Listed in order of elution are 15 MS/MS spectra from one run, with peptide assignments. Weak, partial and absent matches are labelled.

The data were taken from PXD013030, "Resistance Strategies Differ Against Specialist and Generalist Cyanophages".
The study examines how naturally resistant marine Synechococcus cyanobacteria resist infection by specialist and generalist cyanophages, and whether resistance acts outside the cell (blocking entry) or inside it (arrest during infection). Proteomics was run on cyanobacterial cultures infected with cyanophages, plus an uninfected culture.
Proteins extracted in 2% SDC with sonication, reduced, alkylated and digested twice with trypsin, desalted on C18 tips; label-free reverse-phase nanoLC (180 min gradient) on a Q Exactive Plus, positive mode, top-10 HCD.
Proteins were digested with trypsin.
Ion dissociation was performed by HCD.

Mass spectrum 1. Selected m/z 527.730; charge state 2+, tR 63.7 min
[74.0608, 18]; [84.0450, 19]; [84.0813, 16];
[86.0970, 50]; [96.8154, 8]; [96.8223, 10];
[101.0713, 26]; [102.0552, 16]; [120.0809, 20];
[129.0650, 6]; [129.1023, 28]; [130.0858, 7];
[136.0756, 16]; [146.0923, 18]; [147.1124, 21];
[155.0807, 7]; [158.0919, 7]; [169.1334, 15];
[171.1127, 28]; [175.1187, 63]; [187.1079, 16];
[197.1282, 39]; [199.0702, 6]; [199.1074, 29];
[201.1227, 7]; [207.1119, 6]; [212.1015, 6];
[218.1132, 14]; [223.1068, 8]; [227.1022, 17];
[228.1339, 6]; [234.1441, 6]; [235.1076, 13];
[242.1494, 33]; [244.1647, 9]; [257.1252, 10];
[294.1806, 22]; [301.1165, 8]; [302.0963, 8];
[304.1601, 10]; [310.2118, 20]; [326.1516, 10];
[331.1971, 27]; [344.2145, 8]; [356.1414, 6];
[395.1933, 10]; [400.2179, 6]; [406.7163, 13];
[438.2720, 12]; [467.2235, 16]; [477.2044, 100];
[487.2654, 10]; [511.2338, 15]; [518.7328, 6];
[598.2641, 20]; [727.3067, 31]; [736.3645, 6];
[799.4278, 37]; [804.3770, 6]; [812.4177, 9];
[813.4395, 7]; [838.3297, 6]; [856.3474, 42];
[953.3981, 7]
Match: TPEEMYER
P(correct): 0.99
Explained intensity: 39% | Cleavage: one end was not made by the enzyme
Interpreted peaks:
a1 74.0608
imm. E-H2O 84.0450
imm. E 102.0552
imm. Y 136.0756
y1-NH3 158.0919
a2 171.1127
y1 175.1187
b2 199.1074
y2 304.1601
internal PEE 356.1414
y3 467.2235
y7²⁺ 477.2044
y4 598.2641
y5 727.3067
y6 856.3474
y7 953.3981

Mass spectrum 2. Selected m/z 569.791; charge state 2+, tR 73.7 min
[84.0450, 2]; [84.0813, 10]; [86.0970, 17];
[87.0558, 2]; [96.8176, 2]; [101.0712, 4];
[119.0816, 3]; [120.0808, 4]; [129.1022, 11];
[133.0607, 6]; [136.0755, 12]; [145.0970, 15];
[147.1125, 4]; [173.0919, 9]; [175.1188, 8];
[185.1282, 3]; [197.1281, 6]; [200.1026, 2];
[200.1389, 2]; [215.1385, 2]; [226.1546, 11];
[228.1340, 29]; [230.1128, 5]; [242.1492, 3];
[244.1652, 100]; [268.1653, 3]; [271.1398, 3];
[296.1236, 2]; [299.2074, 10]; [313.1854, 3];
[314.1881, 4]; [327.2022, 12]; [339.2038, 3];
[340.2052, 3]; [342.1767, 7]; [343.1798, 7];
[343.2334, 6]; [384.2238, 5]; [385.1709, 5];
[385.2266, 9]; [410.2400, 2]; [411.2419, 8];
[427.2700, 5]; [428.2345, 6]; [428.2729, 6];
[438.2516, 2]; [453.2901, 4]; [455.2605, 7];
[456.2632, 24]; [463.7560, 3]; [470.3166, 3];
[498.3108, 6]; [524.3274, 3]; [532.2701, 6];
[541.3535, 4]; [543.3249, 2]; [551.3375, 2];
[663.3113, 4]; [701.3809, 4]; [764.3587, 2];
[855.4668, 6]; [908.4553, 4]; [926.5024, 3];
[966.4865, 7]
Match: not identified

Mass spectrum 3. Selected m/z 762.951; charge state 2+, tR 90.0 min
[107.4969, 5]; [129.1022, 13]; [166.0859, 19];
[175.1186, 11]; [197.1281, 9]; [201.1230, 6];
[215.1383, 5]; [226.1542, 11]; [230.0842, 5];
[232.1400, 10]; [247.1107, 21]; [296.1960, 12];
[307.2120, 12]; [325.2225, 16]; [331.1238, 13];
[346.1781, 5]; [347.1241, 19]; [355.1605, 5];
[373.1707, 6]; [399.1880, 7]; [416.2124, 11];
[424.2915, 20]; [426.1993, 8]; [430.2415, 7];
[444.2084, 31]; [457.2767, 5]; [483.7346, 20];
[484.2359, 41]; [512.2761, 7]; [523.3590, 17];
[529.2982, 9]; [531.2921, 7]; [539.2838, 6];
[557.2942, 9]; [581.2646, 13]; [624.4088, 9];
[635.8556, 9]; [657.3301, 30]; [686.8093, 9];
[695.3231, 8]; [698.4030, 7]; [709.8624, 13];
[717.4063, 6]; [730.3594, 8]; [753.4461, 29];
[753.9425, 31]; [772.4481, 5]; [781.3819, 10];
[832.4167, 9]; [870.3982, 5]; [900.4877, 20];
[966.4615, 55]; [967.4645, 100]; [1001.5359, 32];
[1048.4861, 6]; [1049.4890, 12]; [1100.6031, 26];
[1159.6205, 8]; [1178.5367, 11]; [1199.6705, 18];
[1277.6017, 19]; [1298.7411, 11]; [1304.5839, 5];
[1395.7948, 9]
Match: KPVVVTGALQTPTGR as its M+1 isotope
P(correct): 0.99
Explained intensity: 33%
Interpreted peaks:
y1 175.1186
b2 226.1542
y2 232.1400
internal PVV 296.1960
b3-H2O 307.2120
b3 325.2225
b4 424.2915
y4 430.2415
b5 523.3590
y5 531.2921
b6 624.4088
y14²⁺ 698.4030
prec-H2O²⁺ 753.4461
prec-H2O²⁺ 13C 753.9425
y9 900.4877
y10 1001.5359
y11 1100.6031
y12 1199.6705
y13 1298.7411
y14 1395.7948

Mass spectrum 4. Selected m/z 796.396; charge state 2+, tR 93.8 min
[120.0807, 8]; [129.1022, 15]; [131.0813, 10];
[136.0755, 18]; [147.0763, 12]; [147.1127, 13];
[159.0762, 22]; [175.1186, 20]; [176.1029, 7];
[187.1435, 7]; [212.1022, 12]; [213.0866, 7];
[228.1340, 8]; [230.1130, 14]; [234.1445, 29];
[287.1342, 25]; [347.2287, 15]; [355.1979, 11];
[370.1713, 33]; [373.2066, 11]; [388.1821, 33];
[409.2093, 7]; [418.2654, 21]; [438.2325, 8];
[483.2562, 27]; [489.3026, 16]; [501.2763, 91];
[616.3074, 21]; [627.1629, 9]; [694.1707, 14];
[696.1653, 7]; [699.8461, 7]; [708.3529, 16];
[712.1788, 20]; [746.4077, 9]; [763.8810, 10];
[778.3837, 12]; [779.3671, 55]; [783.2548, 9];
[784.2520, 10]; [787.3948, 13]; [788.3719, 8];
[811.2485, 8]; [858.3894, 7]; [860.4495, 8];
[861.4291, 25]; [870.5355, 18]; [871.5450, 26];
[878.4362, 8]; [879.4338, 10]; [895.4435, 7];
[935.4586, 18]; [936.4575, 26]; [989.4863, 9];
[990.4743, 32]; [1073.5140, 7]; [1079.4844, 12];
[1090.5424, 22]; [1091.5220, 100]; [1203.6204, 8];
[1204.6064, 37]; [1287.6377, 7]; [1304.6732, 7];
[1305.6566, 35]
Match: SAQTLTEDQQ[Deamidated]AALSK
P(correct): 0.50
Lower-ranked matches: SAQTLTEDQ[Deamidated]QAALSK (confidence 0.50)
Positional isomers that this scan does not fully resolve.
Interpreted peaks, assuming the first:
y1-H2O 129.1022
a2 131.0813
y1 147.1127
b2 159.0762
internal QT-H2O 212.1022
internal QT 230.1130
y2 234.1445
b3 287.1342
y3 347.2287
b4-H2O 370.1713
b4 388.1821
y4 418.2654
b5-H2O 483.2562
y5 489.3026
y13-H2O²⁺ 708.3529
y7 746.4077
prec-H2O²⁺ 787.3948
y8 861.4291
y9 990.4743
y10-H2O 1073.5140
y10 1091.5220
y11 1204.6064
y12-H2O 1287.6377
y12 1305.6566

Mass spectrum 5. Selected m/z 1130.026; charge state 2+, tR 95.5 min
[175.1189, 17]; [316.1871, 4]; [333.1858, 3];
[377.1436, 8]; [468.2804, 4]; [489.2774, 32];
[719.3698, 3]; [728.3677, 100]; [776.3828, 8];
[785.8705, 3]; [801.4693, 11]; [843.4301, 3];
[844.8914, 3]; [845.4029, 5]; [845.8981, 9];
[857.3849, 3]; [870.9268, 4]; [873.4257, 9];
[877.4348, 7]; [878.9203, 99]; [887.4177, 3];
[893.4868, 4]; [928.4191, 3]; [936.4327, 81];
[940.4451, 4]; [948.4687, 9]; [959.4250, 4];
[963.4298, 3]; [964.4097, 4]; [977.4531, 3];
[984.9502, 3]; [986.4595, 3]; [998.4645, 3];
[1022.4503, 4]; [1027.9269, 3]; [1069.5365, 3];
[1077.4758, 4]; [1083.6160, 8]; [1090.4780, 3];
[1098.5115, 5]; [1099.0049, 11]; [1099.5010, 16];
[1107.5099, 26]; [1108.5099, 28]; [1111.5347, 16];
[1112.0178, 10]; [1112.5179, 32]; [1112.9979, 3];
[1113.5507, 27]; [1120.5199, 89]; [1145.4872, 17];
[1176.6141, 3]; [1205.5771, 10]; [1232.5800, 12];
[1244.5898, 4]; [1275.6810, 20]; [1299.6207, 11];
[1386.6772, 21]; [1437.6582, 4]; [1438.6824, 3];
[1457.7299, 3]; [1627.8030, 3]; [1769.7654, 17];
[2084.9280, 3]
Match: ITGDDWDRGEHVTGTEGVSAR as its M+1 isotope
P(correct): 0.99
Explained intensity: 61%
Interpreted peaks:
y1 175.1189
y3 333.1858
y5 489.2774
y7 719.3698
y14²⁺ 728.3677
y8 776.3828
y15²⁺ 785.8705
y9 877.4348
y16²⁺ 878.9203
y17²⁺ 936.4327
b8 959.4250
b18²⁺ 963.4298
y18-H2O²⁺ 984.9502
y19²⁺ 1022.4503
y11 1113.5507
prec-H2O²⁺ 1120.5199
b10 1145.4872
y13 1299.6207
y14-NH3 1438.6824
b16 1769.7654

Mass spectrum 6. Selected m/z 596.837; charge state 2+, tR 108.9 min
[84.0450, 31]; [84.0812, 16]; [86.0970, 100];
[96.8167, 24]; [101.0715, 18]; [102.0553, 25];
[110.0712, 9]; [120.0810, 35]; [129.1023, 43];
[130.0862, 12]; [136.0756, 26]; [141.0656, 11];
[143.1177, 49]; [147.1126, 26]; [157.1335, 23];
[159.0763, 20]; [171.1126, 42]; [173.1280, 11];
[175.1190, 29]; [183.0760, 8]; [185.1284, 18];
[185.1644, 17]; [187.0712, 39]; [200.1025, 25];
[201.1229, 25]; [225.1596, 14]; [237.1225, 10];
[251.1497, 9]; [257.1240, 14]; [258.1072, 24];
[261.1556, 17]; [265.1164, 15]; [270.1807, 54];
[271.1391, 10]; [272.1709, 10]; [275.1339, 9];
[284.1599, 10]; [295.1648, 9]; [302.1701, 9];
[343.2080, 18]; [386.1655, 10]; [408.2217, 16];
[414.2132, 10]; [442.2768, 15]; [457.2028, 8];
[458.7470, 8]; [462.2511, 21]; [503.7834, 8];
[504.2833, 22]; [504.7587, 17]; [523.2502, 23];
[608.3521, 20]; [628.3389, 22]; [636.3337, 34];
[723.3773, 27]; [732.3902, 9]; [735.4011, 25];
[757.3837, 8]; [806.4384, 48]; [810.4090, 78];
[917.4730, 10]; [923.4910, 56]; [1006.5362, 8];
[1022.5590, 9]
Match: GLVLSDTFK[Carbamidomethyl]R
P(correct): 0.75
Interpreted peaks:
imm. L/I 86.0970
imm. F 120.0810
a2 143.1177
b2 171.1126
y1 175.1190
b3 270.1807
y2-NH3 343.2080
y7²⁺ 462.2511
y4 608.3521
y5 723.3773
y6 810.4090
y7 923.4910
y8 1022.5590

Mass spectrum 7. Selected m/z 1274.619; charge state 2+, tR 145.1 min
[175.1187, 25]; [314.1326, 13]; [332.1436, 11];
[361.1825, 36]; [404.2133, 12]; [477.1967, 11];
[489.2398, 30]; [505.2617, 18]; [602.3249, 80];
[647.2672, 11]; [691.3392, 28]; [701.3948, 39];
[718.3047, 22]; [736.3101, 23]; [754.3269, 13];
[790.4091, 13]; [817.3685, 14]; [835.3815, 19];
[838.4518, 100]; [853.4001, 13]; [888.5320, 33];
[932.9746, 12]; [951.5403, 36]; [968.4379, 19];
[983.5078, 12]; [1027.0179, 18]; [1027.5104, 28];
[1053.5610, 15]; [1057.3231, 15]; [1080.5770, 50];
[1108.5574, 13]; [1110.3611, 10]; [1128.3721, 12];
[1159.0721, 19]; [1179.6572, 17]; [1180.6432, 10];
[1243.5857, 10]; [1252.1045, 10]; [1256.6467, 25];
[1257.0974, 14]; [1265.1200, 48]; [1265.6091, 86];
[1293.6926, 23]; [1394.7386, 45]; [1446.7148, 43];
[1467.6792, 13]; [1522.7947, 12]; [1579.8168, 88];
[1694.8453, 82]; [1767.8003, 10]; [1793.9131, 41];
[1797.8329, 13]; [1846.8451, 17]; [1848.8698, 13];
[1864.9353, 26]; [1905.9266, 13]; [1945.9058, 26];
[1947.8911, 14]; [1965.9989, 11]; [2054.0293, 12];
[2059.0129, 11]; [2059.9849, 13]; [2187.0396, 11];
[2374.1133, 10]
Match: TETYSTAVDGQTNVEIHVLQGER as its M+1 isotope
P(correct): 0.99
Explained intensity: 72%
Interpreted peaks:
y1 175.1187
b3-H2O 314.1326
b3 332.1436
y3 361.1825
b4-H2O 477.1967
y4 489.2398
y5 602.3249
y6 701.3948
b7-H2O 736.3101
b7 754.3269
y14²⁺ 790.4091
b8-H2O 835.3815
y7 838.4518
b8 853.4001
y17²⁺ 932.9746
y8 951.5403
y18²⁺ 983.5078
y19²⁺ 1027.0179
y9 1080.5770
y20²⁺ 1108.5574
y21²⁺ 1159.0721
y10 1179.6572
prec-H2O²⁺ 1265.1200
prec-NH3²⁺ 1265.6091
y11 1293.6926
y12 1394.7386
b14 1467.6792
y13 1522.7947
y14 1579.8168
y15 1694.8453
y16 1793.9131
b17 1846.8451
y17 1864.9353
b18 1945.9058
y18 1965.9989
b19 2059.0129
b20 2187.0396

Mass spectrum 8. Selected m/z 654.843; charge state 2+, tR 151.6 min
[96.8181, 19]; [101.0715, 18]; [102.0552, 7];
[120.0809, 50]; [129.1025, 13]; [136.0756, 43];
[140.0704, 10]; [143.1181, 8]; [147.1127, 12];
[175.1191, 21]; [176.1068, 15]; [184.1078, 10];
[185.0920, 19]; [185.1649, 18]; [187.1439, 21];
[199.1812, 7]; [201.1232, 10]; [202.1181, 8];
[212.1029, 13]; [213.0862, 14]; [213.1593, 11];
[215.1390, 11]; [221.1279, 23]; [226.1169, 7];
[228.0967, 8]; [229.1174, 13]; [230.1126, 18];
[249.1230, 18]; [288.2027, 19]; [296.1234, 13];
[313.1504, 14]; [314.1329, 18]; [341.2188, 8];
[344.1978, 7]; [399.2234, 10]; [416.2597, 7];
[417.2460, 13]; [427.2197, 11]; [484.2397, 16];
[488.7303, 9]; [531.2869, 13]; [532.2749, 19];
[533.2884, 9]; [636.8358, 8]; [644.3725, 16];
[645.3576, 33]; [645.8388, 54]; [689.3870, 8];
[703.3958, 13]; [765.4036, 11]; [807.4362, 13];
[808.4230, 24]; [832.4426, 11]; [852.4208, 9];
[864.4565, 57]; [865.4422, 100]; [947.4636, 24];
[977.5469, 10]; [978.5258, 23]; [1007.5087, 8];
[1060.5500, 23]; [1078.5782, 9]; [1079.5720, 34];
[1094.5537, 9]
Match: QTTLGYIDQ[Deamidated]LR
P(correct): 0.95
Explained intensity: 52%
Interpreted peaks:
a1 101.0715
imm. Y 136.0756
y1 175.1191
internal TL-CO 187.1439
internal ID-CO 201.1232
a2 202.1181
b2-H2O 212.1029
b2-NH3 213.0862
internal TL 215.1390
internal ID 229.1174
b2 230.1126
y2 288.2027
b3-H2O 313.1504
b3-NH3 314.1329
y3 417.2460
b4-NH3 427.2197
b5-NH3 484.2397
y9-H2O²⁺ 531.2869
y4 532.2749
y5 645.3576
prec-H2O²⁺ 645.8388
y6 808.4230
y7 865.4422
y8 978.5258
y9 1079.5720

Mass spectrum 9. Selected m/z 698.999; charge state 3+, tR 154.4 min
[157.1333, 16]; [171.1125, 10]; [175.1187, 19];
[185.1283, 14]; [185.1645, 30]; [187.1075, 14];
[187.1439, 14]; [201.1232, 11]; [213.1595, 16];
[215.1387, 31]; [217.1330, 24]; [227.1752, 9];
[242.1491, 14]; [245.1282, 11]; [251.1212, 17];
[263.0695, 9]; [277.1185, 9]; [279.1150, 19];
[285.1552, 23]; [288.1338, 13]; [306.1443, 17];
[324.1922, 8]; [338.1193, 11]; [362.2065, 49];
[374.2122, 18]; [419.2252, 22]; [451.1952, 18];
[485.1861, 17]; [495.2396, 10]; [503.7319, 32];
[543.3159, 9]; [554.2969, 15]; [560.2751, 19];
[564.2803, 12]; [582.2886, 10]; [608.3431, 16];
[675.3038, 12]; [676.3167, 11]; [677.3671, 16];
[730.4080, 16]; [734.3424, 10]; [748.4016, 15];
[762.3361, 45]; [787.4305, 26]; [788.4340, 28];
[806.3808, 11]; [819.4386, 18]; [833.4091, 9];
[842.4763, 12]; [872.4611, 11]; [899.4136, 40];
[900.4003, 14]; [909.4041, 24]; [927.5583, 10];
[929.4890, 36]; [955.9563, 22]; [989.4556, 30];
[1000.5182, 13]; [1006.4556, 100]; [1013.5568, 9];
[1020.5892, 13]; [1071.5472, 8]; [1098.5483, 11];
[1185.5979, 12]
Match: LVGTDLQM[Oxidation]DVPFSDADQAR as its M+1 isotope
P(correct): 0.99
Explained intensity: 29%
Interpreted peaks:
y1 175.1187
a2 185.1645
b2 213.1595
y3 374.2122
y9²⁺ 503.7319
y5 560.2751
y6 675.3038
y7 762.3361
y8 909.4041
b9 989.4556
y9 1006.4556

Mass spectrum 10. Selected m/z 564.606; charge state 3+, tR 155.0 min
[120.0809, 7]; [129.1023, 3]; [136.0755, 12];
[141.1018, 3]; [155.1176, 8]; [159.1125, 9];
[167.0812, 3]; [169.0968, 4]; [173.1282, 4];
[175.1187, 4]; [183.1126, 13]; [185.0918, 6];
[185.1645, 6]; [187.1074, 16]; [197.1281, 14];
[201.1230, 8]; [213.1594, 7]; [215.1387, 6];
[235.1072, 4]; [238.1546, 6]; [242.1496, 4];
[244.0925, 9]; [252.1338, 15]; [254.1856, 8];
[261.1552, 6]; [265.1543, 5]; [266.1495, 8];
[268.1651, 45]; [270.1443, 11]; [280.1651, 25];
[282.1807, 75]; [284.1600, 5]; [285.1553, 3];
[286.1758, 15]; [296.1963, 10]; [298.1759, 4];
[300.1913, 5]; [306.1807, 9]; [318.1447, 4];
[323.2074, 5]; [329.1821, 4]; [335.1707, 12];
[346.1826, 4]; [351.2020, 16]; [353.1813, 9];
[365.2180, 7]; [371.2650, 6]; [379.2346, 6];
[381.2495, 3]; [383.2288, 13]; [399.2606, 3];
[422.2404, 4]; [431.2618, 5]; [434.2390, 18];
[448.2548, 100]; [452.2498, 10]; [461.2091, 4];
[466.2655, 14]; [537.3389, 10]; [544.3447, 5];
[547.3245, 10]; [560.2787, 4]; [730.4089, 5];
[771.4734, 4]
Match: YSLDATLQHWQDGR as its M+2 isotope
P(correct): 0.30
Interpreted peaks:
imm. Y 136.0755
y1 175.1187
b3-H2O 346.1826
b4-H2O 461.2091

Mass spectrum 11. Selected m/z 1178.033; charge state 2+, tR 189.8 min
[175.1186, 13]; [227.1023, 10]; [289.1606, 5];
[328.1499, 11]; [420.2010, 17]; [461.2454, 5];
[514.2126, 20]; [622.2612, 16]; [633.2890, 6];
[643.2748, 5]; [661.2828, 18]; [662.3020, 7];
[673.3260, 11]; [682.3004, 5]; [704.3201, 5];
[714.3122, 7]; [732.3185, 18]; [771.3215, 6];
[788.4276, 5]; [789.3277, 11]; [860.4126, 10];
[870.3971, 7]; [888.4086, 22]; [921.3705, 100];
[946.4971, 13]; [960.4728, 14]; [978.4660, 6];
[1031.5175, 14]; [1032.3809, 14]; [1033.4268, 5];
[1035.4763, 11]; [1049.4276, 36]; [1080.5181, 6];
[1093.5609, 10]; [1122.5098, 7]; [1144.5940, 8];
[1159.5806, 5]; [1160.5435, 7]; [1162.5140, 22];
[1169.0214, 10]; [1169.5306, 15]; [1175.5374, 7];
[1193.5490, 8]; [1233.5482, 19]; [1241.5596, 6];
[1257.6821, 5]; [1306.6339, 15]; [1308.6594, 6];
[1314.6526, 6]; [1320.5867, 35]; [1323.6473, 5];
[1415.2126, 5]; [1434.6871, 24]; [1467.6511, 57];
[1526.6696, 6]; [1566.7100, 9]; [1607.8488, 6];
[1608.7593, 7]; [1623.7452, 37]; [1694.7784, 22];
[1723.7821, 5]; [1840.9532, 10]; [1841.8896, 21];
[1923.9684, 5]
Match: PETGEFAGVFSAIQPSDSDMGGR
P(correct): 0.99
Explained intensity: 72% | Cleavage: one end was not made by the enzyme
Interpreted peaks:
y1 175.1186
b2 227.1023
y3 289.1606
b3 328.1499
y4 420.2010
b5 514.2126
y6 622.2612
a6 633.2890
b6-H2O 643.2748
b6 661.2828
a7 704.3201
b7-H2O 714.3122
b7 732.3185
a9 860.4126
b9-H2O 870.3971
b9 888.4086
y9 921.3705
b10 1035.4763
y10 1049.4276
b11 1122.5098
y11 1162.5140
prec-H2O²⁺ 1169.0214
prec-H2O²⁺ 13C 1169.5306
b12-H2O 1175.5374
b12 1193.5490
y12 1233.5482
b13 1306.6339
y13 1320.5867
b14 1434.6871
y14 1467.6511
y15 1566.7100
y16 1623.7452
y17 1694.7784

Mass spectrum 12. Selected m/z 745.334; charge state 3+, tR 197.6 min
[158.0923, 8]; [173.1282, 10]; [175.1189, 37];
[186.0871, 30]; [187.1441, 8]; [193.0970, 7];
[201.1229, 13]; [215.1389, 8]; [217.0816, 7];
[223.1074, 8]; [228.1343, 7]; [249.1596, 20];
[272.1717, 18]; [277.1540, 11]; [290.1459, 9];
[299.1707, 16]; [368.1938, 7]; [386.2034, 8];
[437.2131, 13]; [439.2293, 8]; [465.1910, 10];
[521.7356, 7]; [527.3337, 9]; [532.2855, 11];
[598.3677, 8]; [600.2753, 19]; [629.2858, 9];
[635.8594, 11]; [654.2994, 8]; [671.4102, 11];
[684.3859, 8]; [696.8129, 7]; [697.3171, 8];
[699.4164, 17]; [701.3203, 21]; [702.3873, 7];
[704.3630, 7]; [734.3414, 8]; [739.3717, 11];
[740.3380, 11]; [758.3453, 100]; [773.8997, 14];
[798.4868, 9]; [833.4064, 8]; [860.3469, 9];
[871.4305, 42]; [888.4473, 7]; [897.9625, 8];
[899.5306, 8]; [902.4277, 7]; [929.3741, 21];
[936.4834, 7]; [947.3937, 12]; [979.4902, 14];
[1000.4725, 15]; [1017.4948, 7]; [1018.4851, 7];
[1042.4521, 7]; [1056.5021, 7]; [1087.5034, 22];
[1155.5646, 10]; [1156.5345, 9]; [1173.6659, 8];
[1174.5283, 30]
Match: [Carbamidomethyl]-AGISAGDC[Carbamidomethyl]ASLSSEIGTYFDR
P(correct): 0.35
Interpreted peaks:
a2 158.0923
internal IS-CO 173.1282
y1 175.1189
b2 186.0871
internal IS 201.1229
internal SE 217.0816
y2 290.1459
b3 299.1707
b4-H2O 368.1938
b4 386.2034
y3 437.2131
b5-H2O 439.2293
y4 600.2753
b7 629.2858
y5 701.3203
y6-H2O 740.3380
y6 758.3453
b9 860.3469
y7 871.4305
b10-H2O 929.3741
b10 947.3937
y8 1000.4725
b11-H2O 1042.4521
y9 1087.5034
y10-H2O 1156.5345
y10 1174.5283

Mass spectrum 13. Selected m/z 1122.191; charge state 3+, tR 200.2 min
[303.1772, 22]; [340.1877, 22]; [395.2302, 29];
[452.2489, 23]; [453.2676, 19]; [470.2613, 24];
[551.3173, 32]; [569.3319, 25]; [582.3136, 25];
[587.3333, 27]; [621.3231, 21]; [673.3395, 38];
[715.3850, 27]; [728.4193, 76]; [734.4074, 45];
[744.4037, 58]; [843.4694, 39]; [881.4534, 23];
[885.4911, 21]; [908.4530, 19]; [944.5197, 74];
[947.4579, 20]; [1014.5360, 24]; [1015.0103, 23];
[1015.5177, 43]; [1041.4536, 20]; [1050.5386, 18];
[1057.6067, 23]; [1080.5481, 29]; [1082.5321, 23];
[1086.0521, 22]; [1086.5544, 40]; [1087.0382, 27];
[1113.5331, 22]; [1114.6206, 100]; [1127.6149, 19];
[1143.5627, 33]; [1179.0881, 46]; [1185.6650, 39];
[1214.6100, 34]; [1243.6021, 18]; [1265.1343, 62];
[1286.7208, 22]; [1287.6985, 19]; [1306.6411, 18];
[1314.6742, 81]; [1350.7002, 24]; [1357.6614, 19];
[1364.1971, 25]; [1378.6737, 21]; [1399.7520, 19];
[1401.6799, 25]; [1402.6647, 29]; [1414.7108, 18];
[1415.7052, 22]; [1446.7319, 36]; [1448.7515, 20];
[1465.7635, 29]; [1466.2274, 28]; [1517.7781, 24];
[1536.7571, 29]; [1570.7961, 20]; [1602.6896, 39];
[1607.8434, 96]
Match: ADVFEPGDHASTFGGNPFAC[Carbamidomethyl]TAGLTVAQEIQR as its M+1 isotope
P(correct): 0.85
Explained intensity: 26%
Interpreted peaks:
y2 303.1772
y6 744.4037
y7 843.4694
y16²⁺ 881.4534
y8 944.5197
y9 1057.6067
y10 1114.6206
y11 1185.6650
y12 1286.7208
y27²⁺ 1401.6799
y13 1446.7319
y14 1517.7781
b16 1602.6896

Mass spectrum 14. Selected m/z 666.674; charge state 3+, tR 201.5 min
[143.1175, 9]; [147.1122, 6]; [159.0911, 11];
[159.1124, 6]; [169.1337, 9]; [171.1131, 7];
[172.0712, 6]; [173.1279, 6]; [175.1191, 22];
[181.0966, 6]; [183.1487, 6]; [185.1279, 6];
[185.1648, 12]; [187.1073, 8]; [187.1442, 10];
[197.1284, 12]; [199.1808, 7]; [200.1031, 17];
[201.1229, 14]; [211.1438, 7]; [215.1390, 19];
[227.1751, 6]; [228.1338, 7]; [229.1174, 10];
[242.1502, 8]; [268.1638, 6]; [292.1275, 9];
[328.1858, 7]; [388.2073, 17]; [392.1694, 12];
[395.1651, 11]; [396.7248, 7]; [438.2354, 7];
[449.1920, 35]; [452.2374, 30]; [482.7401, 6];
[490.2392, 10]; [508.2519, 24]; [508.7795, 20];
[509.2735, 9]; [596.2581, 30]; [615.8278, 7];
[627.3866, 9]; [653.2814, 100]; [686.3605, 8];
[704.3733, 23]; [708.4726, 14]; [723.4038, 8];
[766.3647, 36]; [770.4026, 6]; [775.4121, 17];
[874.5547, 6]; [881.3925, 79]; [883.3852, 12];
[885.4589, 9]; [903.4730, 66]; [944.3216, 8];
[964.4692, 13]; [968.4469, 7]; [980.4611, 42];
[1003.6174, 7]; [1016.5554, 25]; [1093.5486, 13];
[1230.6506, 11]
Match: EHQLPVAQLVDLGFGGC[Carbamidomethyl]R as its M+2 isotope
P(correct): 0.99
Explained intensity: 76%
Interpreted peaks:
internal VA-CO 143.1175
internal PV-CO 169.1337
internal VA 171.1131
y1 175.1191
internal LP-CO 183.1487
internal PV 197.1284
internal AQ 200.1031
internal DL-CO 201.1229
internal LP 211.1438
internal DL 229.1174
internal QL 242.1502
internal PVA 268.1638
internal LVD 328.1858
b7²⁺ 388.2073
y3 392.1694
b3 395.1651
y4 449.1920
b8²⁺ 452.2374
b4-H2O 490.2392
b4 508.2519
b9²⁺ 508.7795
y5 596.2581
b11²⁺ 615.8278
y6 653.2814
b6-H2O 686.3605
b6 704.3733
y7 766.3647
b7 775.4121
y8 881.3925
b8-H2O 885.4589
b8 903.4730
y9 980.4611
b9 1016.5554
y10 1093.5486
b11 1230.6506

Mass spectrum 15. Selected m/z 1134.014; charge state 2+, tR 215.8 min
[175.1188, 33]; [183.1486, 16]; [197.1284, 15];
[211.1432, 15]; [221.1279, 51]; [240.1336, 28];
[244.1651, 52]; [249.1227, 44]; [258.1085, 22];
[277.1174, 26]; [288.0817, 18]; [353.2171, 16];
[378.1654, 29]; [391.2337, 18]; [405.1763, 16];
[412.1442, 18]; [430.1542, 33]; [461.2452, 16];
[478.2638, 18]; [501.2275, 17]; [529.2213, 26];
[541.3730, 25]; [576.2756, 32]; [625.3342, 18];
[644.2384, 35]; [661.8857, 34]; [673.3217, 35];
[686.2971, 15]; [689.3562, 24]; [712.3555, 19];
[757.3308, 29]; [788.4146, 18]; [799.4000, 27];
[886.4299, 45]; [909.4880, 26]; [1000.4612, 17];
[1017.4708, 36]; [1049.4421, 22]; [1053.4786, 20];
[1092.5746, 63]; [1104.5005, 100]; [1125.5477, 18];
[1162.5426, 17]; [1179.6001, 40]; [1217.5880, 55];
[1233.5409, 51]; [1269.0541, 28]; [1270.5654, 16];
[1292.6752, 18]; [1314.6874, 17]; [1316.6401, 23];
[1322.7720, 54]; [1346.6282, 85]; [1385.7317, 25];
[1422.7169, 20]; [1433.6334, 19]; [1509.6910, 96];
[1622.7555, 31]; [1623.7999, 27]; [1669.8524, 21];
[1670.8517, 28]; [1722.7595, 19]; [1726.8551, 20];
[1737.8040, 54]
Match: AADGDVDLYELSMSSSFSFPK as its M+1 isotope
P(correct): 0.99
Explained intensity: 41%
Interpreted peaks:
y2 244.1651
b3 258.1085
internal DGD 288.0817
y3 391.2337
b5-H2O 412.1442
b5 430.1542
y4 478.2638
a6 501.2275
b6 529.2213
y5 625.3342
b8 757.3308
y7 799.4000
y8 886.4299
y9 1017.4708
b10 1049.4421
y19-H2O²⁺ 1053.4786
y10 1104.5005
y11 1217.5880
y12 1346.6282
y13 1509.6910
y15 1737.8040